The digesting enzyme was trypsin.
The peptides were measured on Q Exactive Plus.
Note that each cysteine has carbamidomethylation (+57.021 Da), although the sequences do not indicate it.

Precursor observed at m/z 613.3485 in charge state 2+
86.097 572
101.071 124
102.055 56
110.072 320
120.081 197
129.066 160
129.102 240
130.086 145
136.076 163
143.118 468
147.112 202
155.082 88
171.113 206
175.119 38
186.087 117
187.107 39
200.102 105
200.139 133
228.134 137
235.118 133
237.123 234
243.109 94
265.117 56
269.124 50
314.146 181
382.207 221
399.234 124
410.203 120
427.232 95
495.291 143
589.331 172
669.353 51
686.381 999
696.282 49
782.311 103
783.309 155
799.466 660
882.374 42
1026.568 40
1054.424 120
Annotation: y1 at 147.112, y5 at 589.331, y6 at 686.381, y7 at 799.466, b2 at 129.066, b3 at 200.102, b4 at 314.146, b5 at 427.232, y1-H2O at 129.102, y1-NH3 at 130.086, y6-NH3 at 669.353, b5-NH3 at 410.203, a2 at 101.071, a5 at 399.234, internal-AN at 186.087, internal-NI-CO at 200.139, internal-NI at 228.134, internal-GAN at 243.109, imm L/I at 86.097
Candidate: AGANILPNNTLK
Estimated confidence: 99%
Other candidates: nothing close
Modifications: none
Molecular formula: C53H92N16O17
Calculated monoisotopic mass: 1224.6826 Da
Precursor mass error: -0.2 ppm
Intensity explained: 60%
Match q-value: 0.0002
From protein: Karyopherin beta, putative (PBANKA_1238800, A0A509ANR0)
Residues: 809-820
Protein's organism: Plasmodium berghei
Order not fixed by the main ion series: A1-G2, N8-L11